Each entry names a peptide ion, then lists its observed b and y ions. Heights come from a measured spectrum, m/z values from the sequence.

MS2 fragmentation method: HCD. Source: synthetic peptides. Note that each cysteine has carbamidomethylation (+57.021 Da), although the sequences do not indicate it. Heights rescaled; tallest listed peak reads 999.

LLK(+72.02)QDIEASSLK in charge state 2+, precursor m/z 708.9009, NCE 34
(147.1128 270) y1
(227.1754 284) b2
(260.1969 40) y2
(347.2289 586) y3
(434.2609 779) y4
(505.2980 512) y5
(555.3501 53) b4
(634.3406 469) y6
(862.4517 999) y8
(983.5408 75) b8

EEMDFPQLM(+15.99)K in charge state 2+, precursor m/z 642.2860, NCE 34
(147.1128 276) y1
(259.0925 338) b2
(294.1482 264) y2
(316.6754 74) y5++
(390.2097 34) y6++
(407.2323 280) y3
(505.1599 23) b4
(535.2908 68) y4
(632.3436 999) y5
(779.4120 320) y6
(894.4390 184) y7
(1025.4795 136) y8

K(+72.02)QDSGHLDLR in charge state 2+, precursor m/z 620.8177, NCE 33
(175.1190 179) y1
(288.2030 999) y2
(327.1901 12) y5++
(329.1819 177) b2
(355.7008 9) y6++
(399.2169 18) y7++
(403.2299 120) y3
(444.2089 80) b3
(456.7303 22) y8++
(477.2198 9) b8++
(516.3140 91) y4
(520.7596 35) y9++
(531.2409 17) b4
(653.3729 85) y5
(710.3944 159) y6
(725.3213 63) b6
(797.4265 365) y7
(838.4053 37) b7
(912.4534 779) y8
(953.4323 267) b8
(1040.5120 206) y9
(1066.5164 14) b9

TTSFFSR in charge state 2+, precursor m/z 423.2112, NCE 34
(175.1190 999) y1
(203.1026 105) b2
(262.1510 90) y2
(409.2194 275) y3
(556.2878 210) y4
(643.3198 689) y5
(744.3675 123) y6

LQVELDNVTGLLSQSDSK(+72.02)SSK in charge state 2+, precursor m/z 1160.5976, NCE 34
(147.1128 58) y1
(234.1448 83) y2
(242.1499 999) b2
(321.1768 259) y3
(341.2183 297) b3
(470.2609 232) b4
(521.2930 169) y4
(583.3450 44) b5
(608.3250 473) y5
(626.3250 11) y11++
(698.3719 61) b6
(723.3519 192) y6
(810.3840 442) y7
(812.4149 63) b7
(911.4833 112) b8
(938.4425 184) y8
(1012.5309 24) b9
(1025.4746 721) y9
(1069.5524 30) b10
(1138.5586 528) y10
(1251.6427 143) y11
(1308.6642 489) y12
(1409.7118 772) y13
(1508.7803 119) y14
(1622.8231 107) y15
(1737.8501 115) y16
(1850.9342 42) y17
(1979.9768 20) y18